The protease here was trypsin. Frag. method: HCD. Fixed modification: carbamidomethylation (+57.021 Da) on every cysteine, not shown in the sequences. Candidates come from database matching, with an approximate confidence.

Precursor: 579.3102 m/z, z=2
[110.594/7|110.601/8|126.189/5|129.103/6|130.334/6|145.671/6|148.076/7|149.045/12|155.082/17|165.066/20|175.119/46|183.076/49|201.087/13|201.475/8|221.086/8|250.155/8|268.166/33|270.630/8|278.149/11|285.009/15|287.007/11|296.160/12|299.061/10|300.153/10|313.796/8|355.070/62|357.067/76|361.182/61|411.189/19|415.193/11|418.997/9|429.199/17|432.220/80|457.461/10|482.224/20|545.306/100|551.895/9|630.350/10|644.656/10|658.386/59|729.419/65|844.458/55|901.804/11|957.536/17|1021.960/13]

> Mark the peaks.
175.119 (y1); 183.076 (b2-H2O); 201.087 (b2); 296.160 (b3-H2O); 300.153 (int. LDA); 361.182 (y3); 411.189 (b4-H2O); 415.193 (y4-NH3); 429.199 (b4); 432.220 (y4); 482.224 (b5-H2O); 545.306 (y5); 658.386 (y6); 729.419 (y7); 844.458 (y8); 957.536 (y9)

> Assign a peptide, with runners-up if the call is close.
(+42.01)-GTLDALLAGER, 99%